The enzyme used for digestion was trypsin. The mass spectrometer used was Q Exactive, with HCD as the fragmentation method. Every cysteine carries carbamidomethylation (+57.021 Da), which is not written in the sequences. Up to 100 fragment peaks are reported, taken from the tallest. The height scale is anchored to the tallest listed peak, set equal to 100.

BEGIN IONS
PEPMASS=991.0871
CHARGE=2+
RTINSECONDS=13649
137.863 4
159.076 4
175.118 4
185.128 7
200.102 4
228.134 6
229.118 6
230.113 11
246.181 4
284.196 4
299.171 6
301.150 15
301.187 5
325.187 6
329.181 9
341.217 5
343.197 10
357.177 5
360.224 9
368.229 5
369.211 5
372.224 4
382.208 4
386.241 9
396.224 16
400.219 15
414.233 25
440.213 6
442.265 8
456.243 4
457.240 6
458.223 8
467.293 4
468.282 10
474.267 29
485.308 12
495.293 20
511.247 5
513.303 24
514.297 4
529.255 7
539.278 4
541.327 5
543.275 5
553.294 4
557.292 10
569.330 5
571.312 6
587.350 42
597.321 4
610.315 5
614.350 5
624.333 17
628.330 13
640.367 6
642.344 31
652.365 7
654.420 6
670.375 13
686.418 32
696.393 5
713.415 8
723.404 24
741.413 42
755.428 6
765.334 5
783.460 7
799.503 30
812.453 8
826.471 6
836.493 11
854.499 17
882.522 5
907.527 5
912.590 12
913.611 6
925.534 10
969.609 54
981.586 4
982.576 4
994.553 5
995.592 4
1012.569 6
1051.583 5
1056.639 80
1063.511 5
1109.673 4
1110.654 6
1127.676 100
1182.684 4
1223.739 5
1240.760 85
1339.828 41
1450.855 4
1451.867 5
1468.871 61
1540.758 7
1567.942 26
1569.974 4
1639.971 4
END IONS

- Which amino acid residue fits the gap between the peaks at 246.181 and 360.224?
  The gap comes to 114.043. The residue that fits is asparagine (N), residue mass 114.043.

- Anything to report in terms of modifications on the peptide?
  No, there is none to report.

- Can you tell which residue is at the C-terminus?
  That is lysine (K).

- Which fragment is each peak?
  246.181 y2 +VK, 360.224 y3 +N, 474.267 y4 +N, 587.350 y5 +L, 686.418 y6 +V, 799.503 y7 +I, 912.590 y8 +I, 969.609 y9 +G, 1056.639 y10 +S, 1127.676 y11 +A, 1240.760 y12 +L, 1339.828 y13 +V, 1468.871 y14 +E, 1567.942 y15 +V, 185.128 b2 +LA, 343.197 b4 +TG, 414.233 b5 +A, 513.303 b6 +V, 642.344 b7 +E, 741.413 b8 +V, 854.499 b9 +L, 925.534 b10 +A, 1012.569 b11 +S, 457.240 y4-NH3, 1109.673 y11-H2O, 1110.654 y11-NH3, 1223.739 y12-NH3, 1450.855 y14-H2O, 325.187 b4-H2O, 396.224 b5-H2O, 495.293 b6-H2O, 624.333 b7-H2O, 723.404 b8-H2O, 836.493 b9-H2O, 907.527 b10-H2O, 994.553 b11-H2O, 1051.583 b12-H2O, 386.241 a5, 485.308 a6, 614.350 a7, 713.415 a8, 982.576 precursor-NH3^2, 159.076 internal TG, 228.134 internal LN, 229.118 internal VE, 230.113 internal ATG, 284.196 internal VLA, 301.150 internal ATGA, 329.181 internal TGAV, 357.177 internal GAVE, 1451.867 y14-H2O M+1

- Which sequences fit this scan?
  LATGAVEVLASGIIVLNNVK
Match confidence: 0.99

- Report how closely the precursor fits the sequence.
  Taking 991.0882 as the calculated m/z, the error equals -1.2 ppm.

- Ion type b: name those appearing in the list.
  b2, b4, b5, b6, b7, b8, b9, b10 and b11.

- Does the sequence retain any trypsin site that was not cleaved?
  It has none.

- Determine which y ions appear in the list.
  y2, y3, y4, y5, y6, y7, y8, y9, y10, y11, y12, y13, y14 and y15.